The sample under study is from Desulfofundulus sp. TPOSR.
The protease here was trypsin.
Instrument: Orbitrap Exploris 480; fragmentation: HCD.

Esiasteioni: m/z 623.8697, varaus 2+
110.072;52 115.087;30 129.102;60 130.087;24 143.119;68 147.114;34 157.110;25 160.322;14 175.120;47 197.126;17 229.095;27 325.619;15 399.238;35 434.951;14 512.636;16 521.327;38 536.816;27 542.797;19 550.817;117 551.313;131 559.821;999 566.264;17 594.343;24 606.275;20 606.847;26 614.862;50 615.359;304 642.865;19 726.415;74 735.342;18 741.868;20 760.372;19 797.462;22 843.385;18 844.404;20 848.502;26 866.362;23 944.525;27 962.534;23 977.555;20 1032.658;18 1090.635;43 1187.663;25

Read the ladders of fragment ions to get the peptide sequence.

Given a precursor m/z of 623.8697 and a charge of 2+, the neutral mass equals 1245.725 Da.

y-ion ladder, read starting at the C-terminus, from H2O plus a proton (19.018):
y1 147.114: +128.096 = K
y ion 521.327: +374.213 = a gap of unknown composition
y ion 848.502: +327.175 = a gap of unknown composition
y ion 977.555: +129.053 = E
y ion 1090.635: +113.080 = L/I
What is left from the last y ion to MH+: 156.10 = R

The b series goes from the N-terminus, and its starting value is a proton (1.007):
b ion 399.238: +398.231 = a gap of unknown composition
b ion 726.415: +327.177 = a gap of unknown composition
b ion 797.462: +71.047 = A
b ion 944.525: +147.063 = F
Subtract the last b ion from the whole peptide (MH+, less water): 284.20 = possibly K + R (order not shown)

Across the two ladders, b 944.525 to the complement of y 147.114: 156.10 = R

That gives RLE{327.177}AFRK; these steps do not settle the rest. Any L could be I.

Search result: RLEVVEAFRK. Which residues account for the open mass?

327.177: VVE, 327.179 by calculation
The peptide's calculated mass is 1245.719 Da.

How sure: almost certain, 99%
Peaks accounted for: {"y1-H2O": 129.102, "y1-NH3": 130.087, "y1": 147.114, "b3": 399.238, "y4": 521.327, "y9-H2O++": 536.816, "b9++": 550.817, "b9++ isotope": 551.313, "precursor-H2O++": 614.862, "precursor-NH3++": 615.359, "b6": 726.415, "b7": 797.462, "y7": 848.502, "b8": 944.525, "y8": 977.555, "y9": 1090.635}